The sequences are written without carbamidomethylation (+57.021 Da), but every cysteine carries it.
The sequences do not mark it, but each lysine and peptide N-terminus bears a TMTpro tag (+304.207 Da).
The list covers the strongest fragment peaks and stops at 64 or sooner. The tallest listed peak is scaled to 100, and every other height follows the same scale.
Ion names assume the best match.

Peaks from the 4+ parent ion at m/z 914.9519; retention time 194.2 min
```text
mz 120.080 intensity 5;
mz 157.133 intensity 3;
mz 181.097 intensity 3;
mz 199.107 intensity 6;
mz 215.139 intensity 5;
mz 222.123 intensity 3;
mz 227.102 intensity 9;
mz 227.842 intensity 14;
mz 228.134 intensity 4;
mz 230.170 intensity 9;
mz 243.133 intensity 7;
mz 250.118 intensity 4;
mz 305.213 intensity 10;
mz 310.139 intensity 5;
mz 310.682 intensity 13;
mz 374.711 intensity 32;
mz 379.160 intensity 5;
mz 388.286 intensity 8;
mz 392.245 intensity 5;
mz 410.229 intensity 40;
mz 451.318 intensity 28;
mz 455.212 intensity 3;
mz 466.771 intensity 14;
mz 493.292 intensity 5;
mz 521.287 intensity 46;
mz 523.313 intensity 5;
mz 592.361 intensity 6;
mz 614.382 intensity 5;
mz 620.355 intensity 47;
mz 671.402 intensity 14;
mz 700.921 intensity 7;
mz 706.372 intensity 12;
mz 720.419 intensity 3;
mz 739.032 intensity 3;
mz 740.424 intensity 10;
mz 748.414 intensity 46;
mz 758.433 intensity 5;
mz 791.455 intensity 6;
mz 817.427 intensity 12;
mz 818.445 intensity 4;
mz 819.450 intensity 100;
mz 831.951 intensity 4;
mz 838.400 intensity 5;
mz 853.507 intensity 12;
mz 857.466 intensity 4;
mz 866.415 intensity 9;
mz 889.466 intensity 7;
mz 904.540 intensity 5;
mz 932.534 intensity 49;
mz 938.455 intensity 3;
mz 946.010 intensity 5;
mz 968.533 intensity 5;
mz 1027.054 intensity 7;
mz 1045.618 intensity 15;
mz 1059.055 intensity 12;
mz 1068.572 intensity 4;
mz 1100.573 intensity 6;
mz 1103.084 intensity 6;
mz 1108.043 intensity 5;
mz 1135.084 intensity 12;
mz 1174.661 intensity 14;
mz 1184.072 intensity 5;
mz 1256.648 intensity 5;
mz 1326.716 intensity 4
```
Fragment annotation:
451.318  y1 +K
614.382  y2 +Y
671.402  y3 +G
838.400  y4 +S[+79.9663]
938.455  y10^2
1108.043  y13^2 +PEL
739.032  y13^3
392.245  b1 +S
521.287  b2 +E
620.355  b3 +V
748.414  b4 +Q
819.450  b5 +A
932.534  b6 +I
1045.618  b7 +I
1174.661  b8 +E
740.424  y4-98
853.507  y5-98
968.533  y6-98
700.921  y7-98^2
758.433  y8-98^2
831.951  y9-98^2
889.466  y10-98^2
946.010  y11-98^2
1059.055  y13-98^2
493.292  a2
592.361  a3
720.419  a4
791.455  a5
904.540  a6
199.107  int(PE-28)
215.139  int(IE-28)
227.102  int(PE)
228.134  int(VQ)
243.133  int(IE)
455.212  int(PELD)
305.213  tag ion
Call: SEVQAIIEST[+79.9663]PELDM[+15.9949]DKDLS[+79.9663]GYK
Posterior probability: 80%
Could also be: SEVQAIIES[+79.9663]TPELDM[+15.9949]DKDLS[+79.9663]GYK, probability 20%
Protein: C-Jun-amino-terminal kinase-interacting protein 4 (SPAG9, O60271)
Position in protein: 339-361
Species: Homo sapiens
Measured neutral mass: 3655.778 Da

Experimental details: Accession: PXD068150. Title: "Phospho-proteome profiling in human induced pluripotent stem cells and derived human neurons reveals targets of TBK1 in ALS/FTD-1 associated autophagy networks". The sample is from Homo sapiens. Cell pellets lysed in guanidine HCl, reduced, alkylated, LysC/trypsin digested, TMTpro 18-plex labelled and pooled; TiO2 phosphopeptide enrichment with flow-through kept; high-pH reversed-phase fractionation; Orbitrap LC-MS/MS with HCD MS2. Experimental condition: method: TMTpro 18-plex, Orbitrap HCD MS2. Protease: trypsin. Precursor fragmentation: HCD.